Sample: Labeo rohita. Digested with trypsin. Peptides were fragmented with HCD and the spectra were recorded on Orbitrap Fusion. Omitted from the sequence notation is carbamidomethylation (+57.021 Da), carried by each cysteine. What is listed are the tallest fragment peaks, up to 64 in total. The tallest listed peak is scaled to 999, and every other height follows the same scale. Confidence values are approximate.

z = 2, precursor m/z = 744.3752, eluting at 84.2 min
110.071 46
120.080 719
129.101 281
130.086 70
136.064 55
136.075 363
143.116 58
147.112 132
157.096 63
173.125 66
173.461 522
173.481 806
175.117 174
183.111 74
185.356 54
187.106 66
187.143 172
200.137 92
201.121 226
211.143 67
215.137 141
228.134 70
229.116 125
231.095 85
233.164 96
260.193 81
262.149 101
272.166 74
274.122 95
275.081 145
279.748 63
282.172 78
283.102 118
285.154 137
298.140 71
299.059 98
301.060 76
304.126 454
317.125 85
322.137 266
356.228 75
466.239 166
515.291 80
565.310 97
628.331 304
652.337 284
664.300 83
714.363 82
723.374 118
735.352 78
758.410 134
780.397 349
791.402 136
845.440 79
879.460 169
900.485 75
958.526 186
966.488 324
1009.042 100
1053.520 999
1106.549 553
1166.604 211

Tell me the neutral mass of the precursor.
1486.736 Da, the result of (m/z minus 1.00728) times 2.

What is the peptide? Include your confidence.
SSFISSVQSVFSGR [0.99]

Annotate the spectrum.
120.080 (F immonium); 175.117 (y1); 304.126 (b3-H2O); 322.137 (b3); 466.239 (y4); 565.310 (y5); 652.337 (y6); 780.397 (y7); 879.460 (y8); 966.488 (y9); 1053.520 (y10); 1166.604 (y11)

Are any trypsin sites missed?
Count: 0.

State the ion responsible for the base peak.
The peak at m/z 1053.520 comes from y10, that is, the last 10 residues (SSVQSVFSGR), charge 1+.

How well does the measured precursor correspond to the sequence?
Error in ppm: -3.9 (calculated m/z 744.3781).

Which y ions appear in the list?
y1, y4, y5, y6, y7, y8, y9, y10 and y11.